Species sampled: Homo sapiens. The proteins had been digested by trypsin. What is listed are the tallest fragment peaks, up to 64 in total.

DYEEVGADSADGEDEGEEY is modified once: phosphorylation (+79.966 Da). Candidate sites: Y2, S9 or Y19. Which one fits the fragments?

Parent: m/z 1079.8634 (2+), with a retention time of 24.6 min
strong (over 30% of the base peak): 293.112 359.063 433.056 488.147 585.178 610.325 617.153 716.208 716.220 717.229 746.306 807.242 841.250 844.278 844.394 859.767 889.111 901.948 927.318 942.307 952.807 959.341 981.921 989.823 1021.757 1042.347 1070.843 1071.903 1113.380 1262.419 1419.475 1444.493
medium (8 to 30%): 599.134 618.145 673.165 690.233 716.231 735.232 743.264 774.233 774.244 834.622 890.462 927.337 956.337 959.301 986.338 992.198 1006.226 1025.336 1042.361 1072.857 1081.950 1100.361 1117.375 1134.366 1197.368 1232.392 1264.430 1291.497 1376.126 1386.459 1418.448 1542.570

The peptide is DY(ph)EEVGADSADGEDEGEEY; the site is Y2. Agreement with b4 at 617.153, b5 at 716.220 and b7 at 844.278 is found for Y2 but not for S9. Ion evidence (b7 at 844.278, y8 at 927.318 and y9 at 1042.347) fits Y2, not Y19.

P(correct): 99%
Peak assignments:
mz,ion
293.112,y2-H2O
359.063,b2
599.134,b4-H2O
617.153,b4
716.220,b5
844.278,b7
927.318,y8
959.301,b8
1042.347,y9
1070.843,parent-H2O++
1113.380,y10
1117.375,b10
1232.392,b11
1386.459,y13
1418.448,b13
1542.570,y15